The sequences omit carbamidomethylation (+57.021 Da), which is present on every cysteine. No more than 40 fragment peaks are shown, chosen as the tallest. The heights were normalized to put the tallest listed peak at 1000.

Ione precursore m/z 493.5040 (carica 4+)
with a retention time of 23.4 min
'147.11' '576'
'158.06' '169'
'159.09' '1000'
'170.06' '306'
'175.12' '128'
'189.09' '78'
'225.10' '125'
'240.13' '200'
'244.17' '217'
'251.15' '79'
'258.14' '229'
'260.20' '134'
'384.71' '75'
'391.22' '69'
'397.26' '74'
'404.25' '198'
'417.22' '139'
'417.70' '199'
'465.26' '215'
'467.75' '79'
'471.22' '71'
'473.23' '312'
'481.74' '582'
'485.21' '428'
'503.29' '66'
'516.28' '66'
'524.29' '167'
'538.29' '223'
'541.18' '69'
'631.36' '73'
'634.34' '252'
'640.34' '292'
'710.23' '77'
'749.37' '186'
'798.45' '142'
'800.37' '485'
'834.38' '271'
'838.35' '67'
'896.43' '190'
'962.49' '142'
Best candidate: KPRHQEGEIFDTEKEK
Match confidence: 90%
Lower-ranked matches: none close
Modified residues: none
Molecular formula: C85H135N25O29
Error: +0.6 ppm
Annotation:
'147.11' '576' "y1"
'158.06' '169' "unknown"
'159.09' '1000' "unknown"
'170.06' '306' "unknown"
'175.12' '128' "unknown"
'189.09' '78' "unknown"
'225.10' '125' "unknown"
'240.13' '200' "unknown"
'244.17' '217' "unknown"
'251.15' '79' "b4-H2O(2+)"
'258.14' '229' "y2-H2O"
'260.20' '134' "unknown"
'384.71' '75' "unknown"
'391.22' '69' "int PRH"
'397.26' '74' "unknown"
'404.25' '198' "y3"
'417.22' '139' "b7(2+)"
'417.70' '199' "unknown"
'465.26' '215' "unknown"
'467.75' '79' "unknown"
'471.22' '71' "unknown"
'473.23' '312' "b8-NH3(2+)"
'481.74' '582' "b8(2+)"
'485.21' '428' "unknown"
'503.29' '66' "unknown"
'516.28' '66' "unknown"
'524.29' '167' "unknown"
'538.29' '223' "b9(2+)"
'541.18' '69' "unknown"
'631.36' '73' "unknown"
'634.34' '252' "y5"
'640.34' '292' "unknown"
'710.23' '77' "unknown"
'749.37' '186' "y6"
'798.45' '142' "unknown"
'800.37' '485' "unknown"
'834.38' '271' "unknown"
'838.35' '67' "unknown"
'896.43' '190' "y7"
'962.49' '142' "b8"

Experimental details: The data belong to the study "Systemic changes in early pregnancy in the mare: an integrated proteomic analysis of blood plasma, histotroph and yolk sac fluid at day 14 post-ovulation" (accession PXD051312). Biological source: Equus caballus. The study examines systemic proteome changes in early equine pregnancy by comparing blood plasma from pregnant and non-pregnant Thoroughbred mares at day 14 after ovulation. Plasma results were aligned with proteomes of uterine fluid (histotroph) and conceptus yolk sac fluid from 14-day pregnant mares. The protease used was trypsin. Fragmentation | HCD.